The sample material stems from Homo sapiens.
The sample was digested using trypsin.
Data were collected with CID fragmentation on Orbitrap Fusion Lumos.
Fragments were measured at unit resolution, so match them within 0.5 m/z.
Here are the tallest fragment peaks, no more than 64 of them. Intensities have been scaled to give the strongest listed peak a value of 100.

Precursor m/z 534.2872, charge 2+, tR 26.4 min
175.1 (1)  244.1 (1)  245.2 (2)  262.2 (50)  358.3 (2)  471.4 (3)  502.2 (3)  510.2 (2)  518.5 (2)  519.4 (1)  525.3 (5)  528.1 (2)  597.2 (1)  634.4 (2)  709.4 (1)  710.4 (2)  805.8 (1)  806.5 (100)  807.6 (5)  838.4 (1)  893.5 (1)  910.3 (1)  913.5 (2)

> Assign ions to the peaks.
y_2 (262.2) | b_1 (358.3) | b_2 (471.4) | precursor-H2O++ (525.3) | b_3 (634.4) | y_6 (710.4) | b_5 (806.5) | b_5 M+1 (807.6) | b_6 (893.5)

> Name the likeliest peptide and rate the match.
(+229.16)-QLYGDSR [very strong, 99%]

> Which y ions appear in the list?
y2 and y6.

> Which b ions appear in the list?
b1, b2, b3, b5 and b6.

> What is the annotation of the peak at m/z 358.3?
m/z 358.3 represents b_1, namely the first residue (Q), charge 1+.